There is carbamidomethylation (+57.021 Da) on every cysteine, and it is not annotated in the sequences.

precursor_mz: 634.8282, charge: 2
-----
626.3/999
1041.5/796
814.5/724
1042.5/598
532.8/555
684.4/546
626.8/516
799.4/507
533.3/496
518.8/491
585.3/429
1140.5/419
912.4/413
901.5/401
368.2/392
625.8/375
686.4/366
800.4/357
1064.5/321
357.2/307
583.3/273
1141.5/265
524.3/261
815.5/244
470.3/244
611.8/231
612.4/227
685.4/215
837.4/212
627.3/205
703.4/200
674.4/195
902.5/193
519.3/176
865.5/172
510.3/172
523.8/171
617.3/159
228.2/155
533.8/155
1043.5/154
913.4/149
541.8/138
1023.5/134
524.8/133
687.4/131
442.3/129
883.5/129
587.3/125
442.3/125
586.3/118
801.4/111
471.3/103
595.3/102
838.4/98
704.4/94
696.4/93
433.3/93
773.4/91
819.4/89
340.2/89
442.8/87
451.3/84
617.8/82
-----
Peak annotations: 368.2: y2 +YW; 583.3: y4 +KS; 684.4: y5 +T; 799.4: y6 +D; 912.4: y7 +I; 1041.5: y8 +E; 1140.5: y9 +V; 228.2: b2 +KV; 357.2: b3 +E; 470.3: b4 +I; 585.3: b5 +D; 686.4: b6 +T; 814.5: b7 +K; 901.5: b8 +S; 451.3: b8^2; 1064.5: b9 +Y; 532.8: b9^2; 1023.5: y8-H2O; 340.2: b3-NH3; 883.5: b8-H2O; 442.3: a4; 625.8: prec-H2O^2; 471.3: b4 M+1; 586.3: b5 M+1; 685.4: y5 M+1; 687.4: b6 M+1; 815.5: b7 M+1; 902.5: b8 M+1; 913.4: y7 M+1; 1042.5: y8 M+1; 1141.5: y9 M+1
Call: KVEIDTKSYW
Confidence: 85%
Competing matches: KVELDTKSYW (confidence 15%)
Modified residues: none
Molecular formula: C59H89N13O18
Calculated mass: 1267.6449 Da
Mass error: -2.4 ppm
Explained intensity: 58%
Cleavages seen: 9 of 9
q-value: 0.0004
Neutral mass: 1267.642 Da
Stretches of unproven order: none

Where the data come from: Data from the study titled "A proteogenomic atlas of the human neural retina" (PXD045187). The sample is from Homo sapiens. Sample details: material: neural retina; clinical group: healthy (no visual impairment). Digestion enzyme: chymotrypsin. Spectra from timsTOF Pro 2. Fragments were measured at unit resolution, so match them within 0.5 m/z.